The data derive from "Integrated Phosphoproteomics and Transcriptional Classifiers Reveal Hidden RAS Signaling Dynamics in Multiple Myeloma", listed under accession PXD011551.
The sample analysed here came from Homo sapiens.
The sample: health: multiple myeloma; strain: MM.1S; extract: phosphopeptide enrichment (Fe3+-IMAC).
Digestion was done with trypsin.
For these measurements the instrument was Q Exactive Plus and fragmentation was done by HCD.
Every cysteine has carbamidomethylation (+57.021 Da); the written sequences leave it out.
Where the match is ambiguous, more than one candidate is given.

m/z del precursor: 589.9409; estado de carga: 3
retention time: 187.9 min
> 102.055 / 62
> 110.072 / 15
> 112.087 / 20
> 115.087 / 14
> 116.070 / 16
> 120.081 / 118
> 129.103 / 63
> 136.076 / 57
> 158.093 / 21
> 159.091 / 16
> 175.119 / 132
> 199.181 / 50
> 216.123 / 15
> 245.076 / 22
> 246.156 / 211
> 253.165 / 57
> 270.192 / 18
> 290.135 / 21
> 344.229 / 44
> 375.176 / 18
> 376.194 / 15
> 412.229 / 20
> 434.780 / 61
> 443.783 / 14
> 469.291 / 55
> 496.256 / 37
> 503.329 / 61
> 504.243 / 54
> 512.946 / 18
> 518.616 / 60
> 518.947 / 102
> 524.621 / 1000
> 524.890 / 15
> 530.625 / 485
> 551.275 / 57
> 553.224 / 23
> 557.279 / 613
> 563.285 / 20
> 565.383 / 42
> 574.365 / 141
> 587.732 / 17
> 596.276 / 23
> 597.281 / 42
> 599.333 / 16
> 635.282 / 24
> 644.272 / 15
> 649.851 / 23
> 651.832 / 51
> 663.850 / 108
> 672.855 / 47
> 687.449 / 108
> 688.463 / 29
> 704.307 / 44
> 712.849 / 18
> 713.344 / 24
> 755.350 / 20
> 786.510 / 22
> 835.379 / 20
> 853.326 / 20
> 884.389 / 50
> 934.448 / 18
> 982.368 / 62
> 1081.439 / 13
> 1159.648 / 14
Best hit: LRLLS[Phospho]FRS[Phospho]MEEAR (almost certain)
Modified residues: phosphorylation on S5 and phosphorylation on S8
Formula: C69H120N22O26P2S
Theoretical neutral mass: 1766.7940 Da
Precursor mass error: +3.9 ppm
Bond coverage: 6 of 12
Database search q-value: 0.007
Taxon: Homo sapiens
Stretches of unproven order: L1-R2, L3-S5, F6-S8
Peak annotations:
175.119	y1
246.156	y2
504.243	y4
635.282	y5
553.224	y8++
270.192	b2
158.093	y1-NH3
704.307	y6-H3PO4
253.165	b2-NH3
565.383	b5-H3PO4
434.780	b7-H3PO4++
557.279	precursor-H3PO4+++
102.055	imm. E
112.087	imm. R-NH3
120.081	imm. F